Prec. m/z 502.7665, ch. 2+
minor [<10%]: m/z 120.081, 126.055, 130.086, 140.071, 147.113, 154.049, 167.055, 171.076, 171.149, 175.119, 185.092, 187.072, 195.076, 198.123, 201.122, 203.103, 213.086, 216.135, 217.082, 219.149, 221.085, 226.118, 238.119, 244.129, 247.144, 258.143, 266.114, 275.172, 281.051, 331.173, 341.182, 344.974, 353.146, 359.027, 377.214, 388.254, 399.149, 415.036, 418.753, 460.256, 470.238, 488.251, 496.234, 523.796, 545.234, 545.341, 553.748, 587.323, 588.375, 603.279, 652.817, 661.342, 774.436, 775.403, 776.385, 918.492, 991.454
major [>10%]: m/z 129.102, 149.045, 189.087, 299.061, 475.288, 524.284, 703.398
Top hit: ETADLSLQK
Certainty: almost certain, 99%
Mods: none
Calculated mass: 1003.5186 Da
Precursor mass error: -0.1 ppm
Explained intensity: 41%
Bond coverage: 7 of 8
Precursor neutral mass: 1003.518 Da
Peak labels: 147.11 y(1); 275.17 y(2); 388.25 y(3); 475.29 y(4); 588.38 y(5); 703.40 y(6); 774.44 y(7); 129.10 y(1)-H2O; 130.09 y(1)-NH3; 258.14 y(2)-NH3; 213.09 b(2)-H2O; 399.15 b(4)-H2O; 203.10 a(2)

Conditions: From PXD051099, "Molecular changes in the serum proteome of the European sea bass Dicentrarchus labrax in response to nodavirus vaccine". Sample: Dicentrarchus labrax. The protein sample was treated with trypsin for digestion. Instrument used: Orbitrap Exploris 480.